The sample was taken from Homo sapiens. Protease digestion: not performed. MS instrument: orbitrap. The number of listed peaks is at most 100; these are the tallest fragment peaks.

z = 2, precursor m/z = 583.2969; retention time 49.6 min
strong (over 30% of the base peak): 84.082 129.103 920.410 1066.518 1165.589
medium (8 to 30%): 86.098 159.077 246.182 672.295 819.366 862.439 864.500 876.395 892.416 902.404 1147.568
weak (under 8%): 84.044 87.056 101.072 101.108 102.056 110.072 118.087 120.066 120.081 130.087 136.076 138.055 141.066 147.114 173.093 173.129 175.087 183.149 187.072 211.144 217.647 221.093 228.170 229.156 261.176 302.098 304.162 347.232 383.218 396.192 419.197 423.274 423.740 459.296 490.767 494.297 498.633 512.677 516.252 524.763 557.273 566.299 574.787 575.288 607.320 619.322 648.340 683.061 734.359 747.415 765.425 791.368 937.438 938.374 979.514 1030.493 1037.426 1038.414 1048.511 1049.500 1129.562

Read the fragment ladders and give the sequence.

Precursor m/z = 583.2969, charge = 2+, neutral mass = 1164.579 Da.

Stepping through the y ions from the C-terminus, beginning from water plus a proton (19.018):
y1 118.087: +99.069 = V
y2 246.182: +128.095 = K
y3 347.232: +101.050 = T
y4 494.297: +147.065 = F
y6 765.425: +271.128 = a gap that fits D + R (order open)
y7 864.500: +99.075 = V
y8 979.514: +115.014 = D
From the end of the y ladder to the whole peptide (MH+): 186.07 = a gap that fits W, or A + D, or E + G (order open)

b series from the N-terminal end, starting value H+ (1.007):
b? 187.072: +186.065 = a gap that fits W, or A + D, or E + G (order open)
b? 302.098: +115.026 = D
b? 557.273: +255.175 = a gap that fits R + V (order open)
b? 672.295: +115.022 = D
b? 819.366: +147.071 = F
b? 920.410: +101.044 = T
b? 1048.511: +128.101 = K
MH+ - H2O - last b ion: 99.06 = V

The complement of y 765.425 lies 156.10 from b 557.273: R

The steps fix [186.065]DVRDFTKV, where a mass stands for residues that they leave open.

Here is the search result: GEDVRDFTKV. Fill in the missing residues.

186.065: GE, 186.064 by calculation
Peptide mass: 1164.578 Da (calculated).

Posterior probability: 0.99
What each peak is: immonium E-H2O = 84.044 | immonium K-NH3 = 84.082 | immonium K = 101.108 | immonium E = 102.056 | y(1) = 118.087 | immonium F = 120.081 | a(2) = 159.077 | b(2) = 187.072 | y(2)-H2O = 228.170 | y(2)-NH3 = 229.156 | y(2) = 246.182 | b(3) = 302.098 | y(3) = 347.232 | y(6) 2+ = 383.218 | y(7)-H2O 2+ = 423.740 | y(4) = 494.297 | b(9)-NH3 2+ = 516.252 | b(9) 2+ = 524.763 | b(5) = 557.273 | prec-NH3 2+ = 574.787 | b(6) = 672.295 | y(6)-H2O = 747.415 | y(6) = 765.425 | a(7) = 791.368 | b(7) = 819.366 | y(7) = 864.500 | a(8) = 892.416 | b(8)-H2O = 902.404 | b(8) = 920.410 | y(8) = 979.514 | b(9)-H2O = 1030.493 | b(9) = 1048.511 | prec = 1165.589